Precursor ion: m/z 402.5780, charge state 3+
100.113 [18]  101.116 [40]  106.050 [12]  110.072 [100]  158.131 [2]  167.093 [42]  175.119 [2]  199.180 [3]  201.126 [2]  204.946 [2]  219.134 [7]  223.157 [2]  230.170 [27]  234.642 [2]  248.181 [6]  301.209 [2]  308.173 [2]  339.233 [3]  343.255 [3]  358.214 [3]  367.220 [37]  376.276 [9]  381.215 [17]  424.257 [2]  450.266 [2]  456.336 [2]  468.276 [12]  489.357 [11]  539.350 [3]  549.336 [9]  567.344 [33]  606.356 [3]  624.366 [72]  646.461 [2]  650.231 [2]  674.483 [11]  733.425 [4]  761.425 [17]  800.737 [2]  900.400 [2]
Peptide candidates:
#1 [TMT6plex]-HTVGHIILS: 0.99
Explained intensity: 62%
Cleavages seen: 6 of 8
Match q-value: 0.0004
Peak identities:
100.113 [18](unknown)  101.116 [40](unknown)  106.050 [12](y1)  110.072 [100](immonium H)  158.131 [2](unknown)  167.093 [42](unknown)  175.119 [2](unknown)  199.180 [3](unknown)  201.126 [2](y2-H2O)  204.946 [2](unknown)  219.134 [7](y2)  223.157 [2](unknown)  230.170 [27](tag ion)  234.642 [2](b2 2+)  248.181 [6](unknown)  301.209 [2](unknown)  308.173 [2](int GHI)  339.233 [3](a1)  343.255 [3](unknown)  358.214 [3](unknown)  367.220 [37](unknown)  376.276 [9](unknown)  381.215 [17](b5 2+)  424.257 [2](unknown)  450.266 [2](b2-H2O)  456.336 [2](unknown)  468.276 [12](b2)  489.357 [11](unknown)  539.350 [3](a3)  549.336 [9](b3-H2O)  567.344 [33](b3)  606.356 [3](b4-H2O)  624.366 [72](b4)  646.461 [2](unknown)  650.231 [2](unknown)  674.483 [11](unknown)  733.425 [4](a5)  761.425 [17](b5)  800.737 [2](unknown)  900.400 [2](unknown)

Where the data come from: The material is from Homo sapiens. Sample details: material: lysate mix of HEK293, K-562, HepG2 cells and placenta; method: kinobeads pull-down, TMT labelled. The peptides come from proteins digested with trypsin.